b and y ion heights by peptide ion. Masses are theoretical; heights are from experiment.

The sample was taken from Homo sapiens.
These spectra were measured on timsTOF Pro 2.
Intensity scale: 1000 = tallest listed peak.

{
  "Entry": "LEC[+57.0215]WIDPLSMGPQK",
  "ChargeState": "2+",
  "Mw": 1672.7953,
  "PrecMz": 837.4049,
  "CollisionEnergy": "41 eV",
  "productMz": [243.134, 403.165, 429.246, 560.286, 589.244, 647.318, 702.328, 817.355, 857.455, 914.408, 972.482, 1085.566, 1271.645, 1302.586],
  "relInt": [1000, 815, 279, 523, 249, 266, 253, 687, 464, 249, 841, 253, 489, 283],
  "annotation": ["b2", "b3", "y4", "y5", "b4", "y6", "b5", "b6", "y8", "b7", "y9", "y10", "y11", "b11"]
}

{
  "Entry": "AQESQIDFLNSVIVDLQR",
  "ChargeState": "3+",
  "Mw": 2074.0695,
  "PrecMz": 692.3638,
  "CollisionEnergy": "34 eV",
  "productMz": [329.146, 531.289, 544.236, 630.357, 657.320, 743.441, 772.347, 842.509, 919.416, 929.541, 1032.500, 1043.584, 1146.543, 1156.668, 1303.737],
  "relInt": [601, 298, 253, 1000, 511, 421, 410, 337, 388, 371, 202, 781, 534, 399, 472],
  "annotation": ["b3", "y4", "b5", "y5", "b6", "y6", "b7", "y7", "b8", "y8", "b9", "y9", "b10", "y10", "y11"]
}

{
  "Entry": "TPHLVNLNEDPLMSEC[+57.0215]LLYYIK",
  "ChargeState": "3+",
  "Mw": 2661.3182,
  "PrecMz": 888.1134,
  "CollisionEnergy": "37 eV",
  "productMz": [260.197, 336.167, 423.260, 449.251, 509.769, 548.319, 567.283, 586.324, 594.802, 615.809, 660.322, 662.362, 672.351, 699.408, 737.872, 765.391, 775.446, 781.388, 812.492, 889.489, 972.522, 1018.532, 1101.565, 1107.545, 1133.559, 1188.597, 1202.072, 1319.637],
  "relInt": [340, 467, 363, 317, 691, 378, 432, 656, 332, 838, 398, 216, 301, 375, 525, 1000, 239, 278, 305, 552, 151, 247, 232, 262, 629, 282, 305, 259],
  "annotation": ["y2", "b3", "y3", "b4", "b9^2", "b5", "b10^2", "y4", "y9^2", "b11^2", "y10^2", "b6", "b12^2", "y5", "b13^2", "y12^2", "b7", "b14^2", "y6", "b8", "y7", "b9", "y8", "y18^2", "b10", "y9", "b20^2", "y10"]
}

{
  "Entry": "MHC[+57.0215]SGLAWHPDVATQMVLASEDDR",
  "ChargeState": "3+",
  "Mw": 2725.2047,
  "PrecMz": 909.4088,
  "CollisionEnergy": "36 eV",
  "productMz": [269.107, 290.146, 405.173, 429.137, 516.169, 534.215, 540.729, 573.191, 621.247, 646.769, 686.275, 692.285, 696.303, 731.821, 757.312, 805.369, 823.888, 846.375, 892.418, 904.437, 911.895, 943.391, 961.429, 985.457, 1017.971, 1020.976, 1035.478, 1053.490, 1080.450, 1106.029, 1149.545, 1163.536, 1219.040, 1229.560, 1264.584],
  "relInt": [573, 500, 556, 545, 230, 489, 983, 494, 567, 1000, 348, 686, 848, 545, 337, 517, 814, 433, 399, 62, 657, 584, 421, 814, 686, 511, 354, 461, 562, 478, 668, 438, 562, 399, 303],
  "annotation": ["b2", "y2", "y3", "b3", "b4", "y4", "b9^2", "b5", "y5", "b11^2", "b6", "y6", "b12^2", "b13^2", "b7", "y7", "y15^2", "b15^2", "y16^2", "y8", "b16^2", "b8", "b17^2", "y17^2", "b18^2", "y18^2", "y9", "b19^2", "b9", "y20^2", "y21^2", "y10", "b22^2", "y22^2", "y11"]
}

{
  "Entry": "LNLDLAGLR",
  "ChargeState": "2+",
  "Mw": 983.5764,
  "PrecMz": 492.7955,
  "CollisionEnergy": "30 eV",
  "productMz": [416.262, 529.346, 644.373, 757.457, 871.500],
  "relInt": [171, 334, 214, 1000, 186],
  "annotation": ["y4", "y5", "y6", "y7", "y8"]
}

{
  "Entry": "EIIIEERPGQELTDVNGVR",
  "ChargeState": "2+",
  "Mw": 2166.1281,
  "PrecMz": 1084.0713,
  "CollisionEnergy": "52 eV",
  "productMz": [544.320, 598.345, 873.479, 883.488, 1002.521, 1284.654],
  "relInt": [489, 745, 674, 1000, 312, 724],
  "annotation": ["y5", "b5", "y8", "b7", "y9", "y12"]
}

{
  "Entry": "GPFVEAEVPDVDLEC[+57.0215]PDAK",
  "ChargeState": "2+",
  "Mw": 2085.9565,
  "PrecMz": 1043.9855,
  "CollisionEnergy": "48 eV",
  "productMz": [302.150, 401.218, 430.230, 530.261, 590.260, 601.298, 719.303, 730.341, 829.409, 832.387, 926.462, 947.414, 1041.489, 1046.482, 1140.557, 1161.509, 1258.562, 1357.630, 1368.668, 1486.673, 1497.711, 1557.710, 1686.753],
  "relInt": [403, 243, 474, 401, 438, 312, 261, 1000, 929, 332, 168, 181, 198, 129, 104, 194, 548, 244, 60, 187, 104, 127, 19],
  "annotation": ["b3", "b4", "y4", "b5", "y5", "b6", "y6", "b7", "b8", "y7", "b9", "y8", "b10", "y9", "b11", "y10", "y11", "y12", "b13", "y13", "b14", "y14", "y15"]
}

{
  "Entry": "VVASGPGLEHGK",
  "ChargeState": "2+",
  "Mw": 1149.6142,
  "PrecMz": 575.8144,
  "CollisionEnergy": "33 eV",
  "productMz": [270.181, 341.193, 414.235, 470.236, 583.320, 640.341, 681.393, 737.394, 794.416, 810.436, 881.448, 947.495, 952.485, 1004.516, 1051.553],
  "relInt": [164, 131, 26, 192, 154, 193, 94, 514, 522, 35, 565, 94, 1000, 67, 243],
  "annotation": ["b3", "y3", "b5", "y4", "y5", "y6", "b8", "y7", "y8", "b9", "y9", "b10", "y10", "b11", "y11"]
}

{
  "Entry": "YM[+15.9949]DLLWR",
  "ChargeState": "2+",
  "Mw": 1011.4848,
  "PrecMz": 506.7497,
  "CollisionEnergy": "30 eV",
  "productMz": [361.198, 474.282, 587.366, 702.393, 849.429],
  "relInt": [469, 571, 1000, 927, 458],
  "annotation": ["y2", "y3", "y4", "y5", "y6"]
}